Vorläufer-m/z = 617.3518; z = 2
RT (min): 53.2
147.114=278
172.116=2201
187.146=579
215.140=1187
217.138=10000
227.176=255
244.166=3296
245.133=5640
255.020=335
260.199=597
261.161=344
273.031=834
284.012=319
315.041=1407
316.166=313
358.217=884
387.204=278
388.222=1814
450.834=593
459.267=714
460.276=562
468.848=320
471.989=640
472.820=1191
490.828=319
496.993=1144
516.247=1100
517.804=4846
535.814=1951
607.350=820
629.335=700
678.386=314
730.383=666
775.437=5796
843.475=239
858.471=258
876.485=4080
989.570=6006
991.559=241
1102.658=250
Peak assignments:
y(1) 147.114
int. IT-CO 187.146
int. IT 215.140
a(2) 217.138
int. II 227.176
b(2) 245.133
y(2) 260.199
int. PAF 316.166
b(3) 358.217
int. PAFA 387.204
y(7)^2 388.222
b(4) 459.267
y(4) 460.276
int. PAFAE 516.247
y(5) 607.350
int. PAFAEL 629.335
y(6) 678.386
y(7) 775.437
y(8)-H2O 858.471
y(8) 876.485
y(9) 989.570
y(10) 1102.658
Proposed peptide: MIITPAFAELK
Confidence: 99%
Close rivals: none found
Mods: none | Elemental formula: C58H96N12O15S | Matched intensity: 67% | Backbone bonds with an ion: 9 of 10 | Protein's organism: Homo sapiens | Measured neutral mass: 1232.689 Da | Stretches of unproven order: A8-E9

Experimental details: In terms of species, the sample is from Homo sapiens. Ions fragmented via HCD.